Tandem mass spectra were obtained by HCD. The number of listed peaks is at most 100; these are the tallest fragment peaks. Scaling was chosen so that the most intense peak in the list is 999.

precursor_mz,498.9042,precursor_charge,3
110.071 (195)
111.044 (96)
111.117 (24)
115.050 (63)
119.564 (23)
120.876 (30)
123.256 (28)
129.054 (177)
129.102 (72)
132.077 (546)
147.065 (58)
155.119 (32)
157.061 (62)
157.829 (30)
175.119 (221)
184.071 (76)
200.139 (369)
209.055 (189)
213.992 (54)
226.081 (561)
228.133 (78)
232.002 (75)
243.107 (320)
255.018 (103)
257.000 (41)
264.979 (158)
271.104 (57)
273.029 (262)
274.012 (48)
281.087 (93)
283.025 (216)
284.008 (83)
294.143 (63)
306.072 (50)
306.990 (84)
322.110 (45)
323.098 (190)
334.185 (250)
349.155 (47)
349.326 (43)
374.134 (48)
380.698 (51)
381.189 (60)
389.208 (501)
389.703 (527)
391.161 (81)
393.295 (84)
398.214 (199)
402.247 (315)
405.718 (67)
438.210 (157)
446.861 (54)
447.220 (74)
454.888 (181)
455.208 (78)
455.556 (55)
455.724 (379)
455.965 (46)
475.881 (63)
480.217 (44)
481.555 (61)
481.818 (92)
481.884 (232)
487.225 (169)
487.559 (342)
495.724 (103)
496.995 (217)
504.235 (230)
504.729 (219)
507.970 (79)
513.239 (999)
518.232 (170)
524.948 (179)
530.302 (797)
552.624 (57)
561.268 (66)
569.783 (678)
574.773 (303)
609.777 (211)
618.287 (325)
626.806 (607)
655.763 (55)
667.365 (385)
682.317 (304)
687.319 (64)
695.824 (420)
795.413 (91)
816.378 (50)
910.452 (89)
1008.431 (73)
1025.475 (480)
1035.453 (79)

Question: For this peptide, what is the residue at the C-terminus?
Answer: Arginine, written R.

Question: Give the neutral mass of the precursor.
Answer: First m/z − 1.00728, then × 3: 1493.691 Da.

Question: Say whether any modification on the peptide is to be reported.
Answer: None.

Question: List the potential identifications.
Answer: NQNIDDQHQNLR (high)

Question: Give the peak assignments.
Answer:
H immonium	110.07
y_1	175.12
internal NI-CO	200.14
b_2-NH3	226.08
internal NI	228.13
b_2	243.11
y_5++	334.19
y_6-NH3++	389.70
y_6++	398.21
y_3	402.25
y_7-NH3++	447.22
y_7++	455.72
y_8-H2O++	504.24
y_8-NH3++	504.73
y_8++	513.24
y_4	530.30
y_9-NH3++	561.27
y_9++	569.78
y_10-NH3++	618.29
y_10++	626.81
y_5	667.37
y_11-NH3++	682.32
y_6	795.41
y_7	910.45
y_8-NH3	1008.43
y_8	1025.48